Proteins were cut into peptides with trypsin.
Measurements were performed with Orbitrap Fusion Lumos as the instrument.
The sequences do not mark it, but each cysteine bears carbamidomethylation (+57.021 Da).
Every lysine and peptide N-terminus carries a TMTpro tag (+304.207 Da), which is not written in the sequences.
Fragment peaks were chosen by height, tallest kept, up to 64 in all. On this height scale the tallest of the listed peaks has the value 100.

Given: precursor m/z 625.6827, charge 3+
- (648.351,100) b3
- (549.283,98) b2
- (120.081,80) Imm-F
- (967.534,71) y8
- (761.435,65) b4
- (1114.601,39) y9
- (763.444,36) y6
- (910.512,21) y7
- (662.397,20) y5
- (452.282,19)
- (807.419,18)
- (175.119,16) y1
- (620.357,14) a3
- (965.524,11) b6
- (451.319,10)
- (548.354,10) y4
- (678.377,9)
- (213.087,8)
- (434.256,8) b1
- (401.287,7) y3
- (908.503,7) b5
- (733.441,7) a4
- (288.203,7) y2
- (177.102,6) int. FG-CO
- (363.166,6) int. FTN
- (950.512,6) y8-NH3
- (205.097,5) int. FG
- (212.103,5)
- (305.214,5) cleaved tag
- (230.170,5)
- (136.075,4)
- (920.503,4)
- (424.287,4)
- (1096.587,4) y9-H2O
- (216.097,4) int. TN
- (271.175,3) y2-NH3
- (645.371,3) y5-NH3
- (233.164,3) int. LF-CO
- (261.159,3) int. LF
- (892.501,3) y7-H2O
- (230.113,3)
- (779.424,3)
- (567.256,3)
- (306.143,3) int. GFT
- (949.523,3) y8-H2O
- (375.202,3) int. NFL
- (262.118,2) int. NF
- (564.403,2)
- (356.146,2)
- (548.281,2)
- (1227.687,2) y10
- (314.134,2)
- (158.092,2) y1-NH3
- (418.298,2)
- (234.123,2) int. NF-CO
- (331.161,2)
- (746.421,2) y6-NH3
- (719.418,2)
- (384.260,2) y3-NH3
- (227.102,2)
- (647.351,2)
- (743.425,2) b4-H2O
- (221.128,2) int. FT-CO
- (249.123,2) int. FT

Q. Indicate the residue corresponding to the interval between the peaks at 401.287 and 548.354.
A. A gap of 147.067 fits phenylalanine (F), residue mass 147.068.

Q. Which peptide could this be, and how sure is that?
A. EDVLFGFTNFLLR (confidence 99%)

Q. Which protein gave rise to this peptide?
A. Protein furry homolog (Fry, E9Q8I9), residues 660 to 672.

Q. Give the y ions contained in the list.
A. y1, y2, y3, y4, y5, y6, y7, y8, y9 and y10.